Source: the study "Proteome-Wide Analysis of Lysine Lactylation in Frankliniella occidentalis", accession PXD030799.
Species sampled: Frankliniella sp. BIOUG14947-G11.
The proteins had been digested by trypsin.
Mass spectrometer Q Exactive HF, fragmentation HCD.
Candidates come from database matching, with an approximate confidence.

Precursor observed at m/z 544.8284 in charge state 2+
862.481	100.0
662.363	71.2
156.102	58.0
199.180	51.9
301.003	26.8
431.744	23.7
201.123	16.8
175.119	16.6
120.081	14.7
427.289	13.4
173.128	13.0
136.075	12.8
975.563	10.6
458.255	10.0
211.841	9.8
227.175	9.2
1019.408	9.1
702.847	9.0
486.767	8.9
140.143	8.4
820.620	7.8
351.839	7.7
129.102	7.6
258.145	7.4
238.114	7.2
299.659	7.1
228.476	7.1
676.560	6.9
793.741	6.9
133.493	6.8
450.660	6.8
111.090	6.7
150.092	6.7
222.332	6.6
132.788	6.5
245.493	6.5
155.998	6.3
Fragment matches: y1 (175.119), y6 (662.363), y7 (862.481), y7^2 (431.744), y8 (975.563), b2 (227.175), b3 (427.289), a2 (199.180), internal K[Lactyl]G (258.145)
Likeliest peptide: IIK[Lactyl]GMSVIR - likely, 75%